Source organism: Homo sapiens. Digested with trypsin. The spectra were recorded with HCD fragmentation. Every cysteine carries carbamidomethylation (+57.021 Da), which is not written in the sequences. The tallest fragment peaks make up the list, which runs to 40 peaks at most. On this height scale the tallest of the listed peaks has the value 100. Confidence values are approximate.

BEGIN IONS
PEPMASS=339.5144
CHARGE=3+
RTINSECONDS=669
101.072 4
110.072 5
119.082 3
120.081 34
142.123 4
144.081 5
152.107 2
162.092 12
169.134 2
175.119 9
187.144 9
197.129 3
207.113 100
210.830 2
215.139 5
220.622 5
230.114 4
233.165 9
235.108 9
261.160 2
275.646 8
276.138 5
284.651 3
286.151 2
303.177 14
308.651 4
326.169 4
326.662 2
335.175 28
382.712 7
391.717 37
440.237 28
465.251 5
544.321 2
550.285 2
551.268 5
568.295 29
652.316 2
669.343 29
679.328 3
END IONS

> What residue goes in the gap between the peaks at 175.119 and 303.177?
The distance between the peaks is 128.058, which fits the residue mass of glutamine (Q), 128.059.

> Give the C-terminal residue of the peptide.
R, that is, arginine.

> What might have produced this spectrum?
#1 SFLTQHQR (near certain)

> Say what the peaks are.
101.072 imm Q, 110.072 imm H, 120.081 imm F, 175.119 y1, 187.144 int. LT-CO, 197.129 int. LT-H2O, 207.113 a2, 215.139 int. LT, 220.622 y3++, 230.114 int. TQ, 233.165 int. FL-CO, 235.108 b2, 261.160 int. FL, 276.138 y4-NH3++, 284.651 y4++, 286.151 y2-NH3, 303.177 y2, 326.169 y5-H2O++, 326.662 y5-NH3++, 335.175 y5++, 382.712 y6-H2O++, 391.717 y6++, 440.237 y3, 465.251 y7++, 550.285 y4-H2O, 551.268 y4-NH3, 568.295 y4, 652.316 y5-NH3, 669.343 y5

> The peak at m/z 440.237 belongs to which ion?
The identity of the m/z 440.237 peak is y3: the last 3 residues (HQR), charge 1+.

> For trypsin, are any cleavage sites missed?
No missed cleavages.

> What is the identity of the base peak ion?
It is a2 at m/z 207.113: the first 2 residues (SF), charge 1+, minus CO.